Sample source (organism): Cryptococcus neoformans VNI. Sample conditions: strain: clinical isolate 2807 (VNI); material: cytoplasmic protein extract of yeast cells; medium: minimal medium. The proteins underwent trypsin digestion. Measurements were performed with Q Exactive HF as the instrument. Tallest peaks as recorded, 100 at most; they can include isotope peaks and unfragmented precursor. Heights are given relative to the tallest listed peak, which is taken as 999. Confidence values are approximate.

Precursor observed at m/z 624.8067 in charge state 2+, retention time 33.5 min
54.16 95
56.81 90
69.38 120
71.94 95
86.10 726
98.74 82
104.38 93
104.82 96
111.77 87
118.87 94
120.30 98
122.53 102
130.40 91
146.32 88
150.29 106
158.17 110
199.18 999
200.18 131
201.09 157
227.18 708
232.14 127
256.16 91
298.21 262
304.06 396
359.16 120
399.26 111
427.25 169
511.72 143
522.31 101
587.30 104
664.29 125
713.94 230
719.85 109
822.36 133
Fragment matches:
199.18	a2
86.10	immonium L/I
227.18	b2
298.21	b3
427.25	b4
201.09	int. AE
511.72	y10^2+
822.36	y8
200.18	a2 isotope
232.14	y2
664.29	y6
359.16	int. AEGT
399.26	a4
Top candidate: ILAEGTTDTDGR
Estimated confidence: 90%
Chemical formula: C50H85N15O22
Monoisotopic mass: 1247.5994 Da
Error: -0.4 ppm
Explained intensity: 61%
Backbone bonds with an ion: 5 of 11
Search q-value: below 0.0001
Protein match: 5-hydroxyisourate hydrolase (CNAG_06694, J9VRG7)
Protein's organism: Cryptococcus neoformans
Residues the ladder does not order: G5-T6, T7-D10, G11-R12